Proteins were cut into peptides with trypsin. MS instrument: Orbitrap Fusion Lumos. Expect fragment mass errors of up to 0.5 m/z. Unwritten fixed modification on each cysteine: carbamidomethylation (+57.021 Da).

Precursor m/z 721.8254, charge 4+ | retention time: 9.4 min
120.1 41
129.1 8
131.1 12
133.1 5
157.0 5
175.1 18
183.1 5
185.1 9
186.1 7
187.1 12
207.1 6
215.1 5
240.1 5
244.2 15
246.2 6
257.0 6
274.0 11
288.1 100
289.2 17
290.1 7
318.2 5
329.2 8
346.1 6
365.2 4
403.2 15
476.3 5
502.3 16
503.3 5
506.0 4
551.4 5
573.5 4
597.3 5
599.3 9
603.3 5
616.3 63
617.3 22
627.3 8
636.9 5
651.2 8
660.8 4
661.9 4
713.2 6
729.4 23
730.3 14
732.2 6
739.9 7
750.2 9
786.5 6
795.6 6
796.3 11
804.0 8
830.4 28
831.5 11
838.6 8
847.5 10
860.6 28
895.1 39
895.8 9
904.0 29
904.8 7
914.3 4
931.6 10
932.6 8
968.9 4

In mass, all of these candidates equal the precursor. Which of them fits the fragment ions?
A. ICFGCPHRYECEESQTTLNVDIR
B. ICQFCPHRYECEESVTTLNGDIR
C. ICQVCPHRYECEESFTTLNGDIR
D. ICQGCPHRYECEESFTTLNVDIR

D. Counting the matched b and y ions gives 14 for A, 5 for B, 10 for C and 16 for D.

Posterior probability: 0.99
Marked peaks:
| m/z | ion |
|---|---|
| 175.1 | y1 |
| 288.1 | y2 |
| 403.2 | y3 |
| 502.3 | y4 |
| 616.3 | y5 |
| 729.4 | y6 |
| 365.2 | y6^2 |
| 830.4 | y7 |
| 931.6 | y8 |
| 274.0 | b2 |
| 651.2 | b10^2 |
| 796.3 | b12^2 |
| 860.6 | b13^2 |
| 904.0 | b14^2 |
| 599.3 | y5-NH3 |
| 895.1 | b14-H2O^2 |
| 246.2 | a2 |
| 120.1 | imm F |
| 503.3 | y4 iso1 |
| 617.3 | y5 iso1 |
| 730.3 | y6 iso1 |
| 831.5 | y7 iso1 |